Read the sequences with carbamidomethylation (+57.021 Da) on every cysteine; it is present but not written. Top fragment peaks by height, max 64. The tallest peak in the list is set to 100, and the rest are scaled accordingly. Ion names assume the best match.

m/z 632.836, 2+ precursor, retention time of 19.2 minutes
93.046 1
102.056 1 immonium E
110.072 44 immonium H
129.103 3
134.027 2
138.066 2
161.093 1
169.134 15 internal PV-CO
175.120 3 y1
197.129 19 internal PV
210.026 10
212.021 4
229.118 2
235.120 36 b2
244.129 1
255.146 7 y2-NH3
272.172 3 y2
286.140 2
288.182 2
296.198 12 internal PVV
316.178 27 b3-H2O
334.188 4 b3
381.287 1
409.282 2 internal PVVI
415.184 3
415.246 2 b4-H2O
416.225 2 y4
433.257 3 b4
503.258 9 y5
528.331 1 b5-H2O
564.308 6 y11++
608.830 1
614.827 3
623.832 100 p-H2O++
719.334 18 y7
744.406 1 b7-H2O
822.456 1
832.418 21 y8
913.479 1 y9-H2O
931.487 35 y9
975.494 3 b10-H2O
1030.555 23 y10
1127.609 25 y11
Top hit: HPVVISESGSPR
How sure: 99%
Elemental formula: C54H89N17O18 | Intensity explained: 91% | Bond coverage: 9 of 11 | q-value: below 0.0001 | Taxon: Gibberella zeae | Observed mass: 1263.657 Da | Stretches of unproven order: S6-E7, G9-S10

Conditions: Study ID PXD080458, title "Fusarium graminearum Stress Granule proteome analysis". Biological source: Fusarium graminearum. Sample conditions: extract: stress granule-enriched fraction. Enzymatic digestion was performed using trypsin. The instrument used was Q Exactive.